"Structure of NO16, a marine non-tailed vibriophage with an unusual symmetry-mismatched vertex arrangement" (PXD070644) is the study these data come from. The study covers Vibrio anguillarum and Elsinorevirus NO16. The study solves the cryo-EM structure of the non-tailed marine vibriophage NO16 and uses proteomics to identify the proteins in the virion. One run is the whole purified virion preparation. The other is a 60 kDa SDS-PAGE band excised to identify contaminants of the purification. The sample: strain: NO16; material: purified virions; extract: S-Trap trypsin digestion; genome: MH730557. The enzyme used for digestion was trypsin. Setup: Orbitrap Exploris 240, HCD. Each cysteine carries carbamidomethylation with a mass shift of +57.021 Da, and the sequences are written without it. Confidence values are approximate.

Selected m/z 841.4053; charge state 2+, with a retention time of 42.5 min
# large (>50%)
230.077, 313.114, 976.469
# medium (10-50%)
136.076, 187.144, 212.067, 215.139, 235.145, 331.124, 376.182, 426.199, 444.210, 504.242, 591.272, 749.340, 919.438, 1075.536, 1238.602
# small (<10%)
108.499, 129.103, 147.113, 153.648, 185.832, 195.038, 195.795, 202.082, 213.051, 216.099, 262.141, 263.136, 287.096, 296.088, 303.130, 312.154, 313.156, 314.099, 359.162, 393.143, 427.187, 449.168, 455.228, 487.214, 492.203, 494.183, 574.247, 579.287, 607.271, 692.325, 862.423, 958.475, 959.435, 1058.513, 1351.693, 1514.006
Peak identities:
y1	147.11
y2	262.14
y3	376.18
y4	504.24
y5	591.27
y6	692.33
y7	749.34
y8	862.42
y9	919.44
y10	976.47
y11	1075.54
y12	1238.60
y13	1351.69
b2	230.08
b3	331.12
b4	444.21
b5	607.27
y1-H2O	129.10
y4-NH3	487.21
y5-NH3	574.25
y10-NH3	959.44
y11-NH3	1058.51
b2-H2O	212.07
b2-NH3	213.05
b3-H2O	313.11
b3-NH3	314.10
b4-H2O	426.20
b4-NH3	427.19
a2	202.08
a3	303.13
int. TI-CO	187.14
int. TI	215.14
int. SQ	216.10
immonium Y	136.08
Peptide call: NDTIYVGGLGTSQNDK
Match confidence: very strong
Alternatives: -
Modified residues: none
Elemental formula: C70H112N20O28
Theoretical neutral mass: 1680.7955 Da
Error: +0.3 ppm
Intensity explained: 87%
Cleavages seen: 14 of 15
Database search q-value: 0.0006
Observed mass: 1680.796 Da
Peptide ends: one end was not made by the enzyme
Order taken from the database: N1-D2